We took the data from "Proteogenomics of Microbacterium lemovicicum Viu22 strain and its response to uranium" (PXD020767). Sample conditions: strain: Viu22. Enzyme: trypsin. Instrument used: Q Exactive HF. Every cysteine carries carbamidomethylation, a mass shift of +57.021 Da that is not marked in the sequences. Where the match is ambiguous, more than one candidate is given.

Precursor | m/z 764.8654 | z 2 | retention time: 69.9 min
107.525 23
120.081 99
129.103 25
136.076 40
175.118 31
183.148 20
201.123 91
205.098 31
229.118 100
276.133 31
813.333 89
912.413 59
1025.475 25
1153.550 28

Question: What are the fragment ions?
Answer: y1 +R 175.118, y6 813.333, y7 +V 912.413, y8 +L 1025.475, y10 +GA 1153.550, b2 +VE 229.118, a2 201.123, internal FG 205.098, internal FGA 276.133, Imm-F 120.081, Imm-Y 136.076

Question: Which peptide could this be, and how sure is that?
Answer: VEFGALVNCNSYR (confidence 99%)

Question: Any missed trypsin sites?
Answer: No missed sites.

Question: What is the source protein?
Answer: LLM class F420-dependent oxidoreductase (MTE01_22860, A0A4Y3QMK4, Microbacterium testaceum), residues 72 to 84; it is shared, with other genes numbering 3.

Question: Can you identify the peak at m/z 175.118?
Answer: The ion at m/z 175.118 is y1, corresponding to the last residue (R), charge 1+.